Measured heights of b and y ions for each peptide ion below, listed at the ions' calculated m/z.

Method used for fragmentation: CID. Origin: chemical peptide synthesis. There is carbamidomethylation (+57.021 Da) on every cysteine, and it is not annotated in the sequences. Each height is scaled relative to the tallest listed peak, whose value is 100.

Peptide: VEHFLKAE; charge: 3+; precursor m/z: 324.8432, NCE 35
148.060/2 y1
183.592/2 b3++
219.098/1 y2
229.118/1 b2
304.176/11 y5++
347.193/7 y3
366.177/7 b3
372.706/10 y6++
413.235/2 b7++
437.227/100 y7++
460.277/6 y4
607.345/8 y5

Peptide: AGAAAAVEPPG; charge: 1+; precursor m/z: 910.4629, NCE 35
270.145/2 y3
342.177/3 b5
399.187/2 y4
413.214/4 b6
498.256/1 y5
512.283/13 b7
569.293/1 y6
640.330/3 y7
641.325/100 b8
738.378/9 b9
782.404/1 y9
835.431/12 b10

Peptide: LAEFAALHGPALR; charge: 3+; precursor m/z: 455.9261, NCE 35
185.128/9 b2
314.171/2 b3
325.690/3 y6++
382.232/2 y7++
417.751/6 y8++
513.314/4 y5
526.804/24 y10++
591.325/100 y11++
626.844/15 y12++
650.373/2 y6

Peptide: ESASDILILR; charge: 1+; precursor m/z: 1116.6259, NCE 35
401.287/2 y3
514.371/3 y4
603.262/2 b6
627.455/100 y5
716.346/3 b7
742.482/4 y6
829.430/5 b8
900.551/3 y8
987.583/27 y9

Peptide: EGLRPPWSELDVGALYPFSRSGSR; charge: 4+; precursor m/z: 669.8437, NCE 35
447.233/5 y8++
456.257/2 b4
462.240/1 b8++
466.249/2 y13+++
504.592/2 y14+++
526.762/3 b9++
528.765/17 y9++
542.286/3 y15+++
553.309/2 b5
562.306/2 y5
583.304/7 b10++
585.307/23 y10++
614.311/6 y17+++
620.825/28 y11++
640.817/10 b11++
649.338/100 y6
650.362/30 b6
690.351/13 b12++
698.870/19 y13++
708.688/2 y19+++
718.862/5 b13++
741.039/10 y20+++
754.381/6 b14++
756.384/39 y14++
757.723/12 b20+++
786.734/2 b21+++
793.073/5 y21+++
796.406/4 y7
805.741/5 b22+++
810.923/5 b15++
812.926/9 y15++
830.768/4 y22+++
834.752/3 b23+++
836.441/3 b7
849.775/1 y23+++
877.447/4 y16++
892.454/3 b16++
893.459/2 y8
920.963/4 y17++
923.473/1 b8
940.981/1 b17++
1052.516/1 b9

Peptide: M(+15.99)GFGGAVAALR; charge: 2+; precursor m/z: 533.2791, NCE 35
175.119/3 y1
205.064/12 b2
288.203/9 y2
352.133/41 b3
359.240/12 y3
409.154/8 b4
430.277/28 y4
431.251/9 y9++
466.175/4 b5
529.346/8 y5
600.383/9 y6
636.281/10 b7
657.404/20 y7
707.318/6 b8
714.426/100 y8
778.355/4 b9
861.494/14 y9
891.439/4 b10
918.516/4 y10

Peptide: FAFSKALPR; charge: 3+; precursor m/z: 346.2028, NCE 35
175.119/3 y1
219.113/17 b2
228.650/2 y4++
272.172/12 y2
291.158/2 b5++
292.698/4 y5++
326.676/2 b6++
336.214/9 y6++
383.218/2 b7++
385.256/3 y3
409.748/100 y7++
431.745/2 b8++
445.266/63 y8++
453.213/1 b4
456.293/5 y4
652.345/1 b6

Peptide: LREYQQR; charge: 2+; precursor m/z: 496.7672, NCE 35
175.119/34 y1
270.192/23 b2
303.178/3 y2
345.682/11 b5++
399.235/43 b3
409.711/11 b6++
431.236/57 y3
440.225/34 y6++
562.298/34 b4
594.299/63 y4
690.357/49 b5
723.342/100 y5
818.416/63 b6

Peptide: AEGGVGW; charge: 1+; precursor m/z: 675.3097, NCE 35
201.087/4 b2
205.097/7 y1
258.108/11 b3
262.119/14 y2
315.130/10 b4
361.187/22 y3
414.198/100 b5
418.208/8 y4
471.220/55 b6
475.230/58 y5
604.273/6 y6